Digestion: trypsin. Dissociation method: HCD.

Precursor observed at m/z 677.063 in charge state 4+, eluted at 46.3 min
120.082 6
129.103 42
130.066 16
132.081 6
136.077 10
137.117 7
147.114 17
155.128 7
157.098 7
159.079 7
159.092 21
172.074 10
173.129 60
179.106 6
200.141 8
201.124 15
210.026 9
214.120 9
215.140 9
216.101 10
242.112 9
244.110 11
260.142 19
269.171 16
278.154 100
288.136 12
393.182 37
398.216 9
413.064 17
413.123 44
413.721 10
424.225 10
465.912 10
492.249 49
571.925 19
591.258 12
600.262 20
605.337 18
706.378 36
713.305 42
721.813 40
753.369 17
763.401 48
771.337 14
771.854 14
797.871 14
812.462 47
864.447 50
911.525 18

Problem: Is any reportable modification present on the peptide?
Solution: Yes, modified as follows: carbamidomethylation on C8.

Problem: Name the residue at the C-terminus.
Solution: It is lysine (K).

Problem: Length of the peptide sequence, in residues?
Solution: 24 residues long.

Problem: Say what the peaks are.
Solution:
- y1, 147.114
- y2, 278.154
- y3, 393.182
- y4, 492.249
- y5, 605.337
- y6, 706.378
- y7, 763.401
- y8, 864.447
- b2, 200.141
- b10++, 600.262
- b12++, 721.813
- b13++, 771.337
- y1-H2O, 129.103
- y2-H2O, 260.142
- b10-H2O++, 591.258
- b12-NH3++, 713.305
- internal GV, 157.098
- internal NG, 172.074
- internal VN, 214.120
- internal TL, 215.140
- internal WG, 244.110
- internal TW, 288.136
- imm(W), 159.092

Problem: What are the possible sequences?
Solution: AKHTQENC[+57.0215]ETWGVNGETGTLVDMK - firm, 99%

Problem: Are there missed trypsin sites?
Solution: 1 left uncut: after K2.

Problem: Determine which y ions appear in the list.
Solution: y1, y2, y3, y4, y5, y6, y7 and y8.

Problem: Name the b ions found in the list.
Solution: b2, b10, b12 and b13.

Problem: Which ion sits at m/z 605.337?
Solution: The peak at m/z 605.337 belongs to y5, i.e. the last 5 residues (LVDMK), charge 1+.